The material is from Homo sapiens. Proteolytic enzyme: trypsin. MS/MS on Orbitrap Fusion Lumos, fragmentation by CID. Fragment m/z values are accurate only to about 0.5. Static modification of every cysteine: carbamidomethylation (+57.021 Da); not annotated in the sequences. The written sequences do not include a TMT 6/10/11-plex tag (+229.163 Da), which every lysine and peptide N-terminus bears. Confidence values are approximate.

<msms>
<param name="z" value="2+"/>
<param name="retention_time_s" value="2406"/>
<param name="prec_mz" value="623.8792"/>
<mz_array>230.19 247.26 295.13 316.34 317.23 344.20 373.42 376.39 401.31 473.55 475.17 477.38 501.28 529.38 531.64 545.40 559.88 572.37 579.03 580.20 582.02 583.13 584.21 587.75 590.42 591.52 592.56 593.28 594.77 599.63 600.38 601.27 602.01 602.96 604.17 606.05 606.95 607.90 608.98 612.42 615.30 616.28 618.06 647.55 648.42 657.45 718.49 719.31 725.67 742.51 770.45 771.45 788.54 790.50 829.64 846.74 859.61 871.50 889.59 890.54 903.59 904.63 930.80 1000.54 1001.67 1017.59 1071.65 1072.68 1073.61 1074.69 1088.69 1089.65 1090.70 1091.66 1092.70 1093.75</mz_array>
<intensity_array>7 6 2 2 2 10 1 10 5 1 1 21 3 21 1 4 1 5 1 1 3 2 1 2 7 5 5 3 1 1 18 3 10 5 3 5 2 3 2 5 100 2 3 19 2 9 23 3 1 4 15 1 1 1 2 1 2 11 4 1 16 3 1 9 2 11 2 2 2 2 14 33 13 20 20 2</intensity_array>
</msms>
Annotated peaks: y1 376.39; y2 477.38; y3 590.42; y4 647.55; y5 718.49; y7 903.59; b1 344.20; b2 401.31; b3 529.38; b4 600.38; b5 657.45; b6 770.45; b7 871.50; y6-17 829.64; a3 501.28; a6 742.51; p-18^2 615.30; b4 13C 601.27; y4 13C 648.42; y5 13C 719.31; b6 13C 771.45; y7 13C 904.63
Possible sequences:
1. NGQAGITK (very strong, 99%)
Modified residues: only the fixed ones
Formula: C48[13C]8H97N13[15N]2O16
Calculated monoisotopic mass: 1245.7447 Da
Mass error: -0.7 ppm
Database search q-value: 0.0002
From protein: Structural maintenance of chromosomes protein 2 (SMC2, O95347)
Location: 69-76
Precursor neutral mass: 1245.744 Da
Order taken from the database: none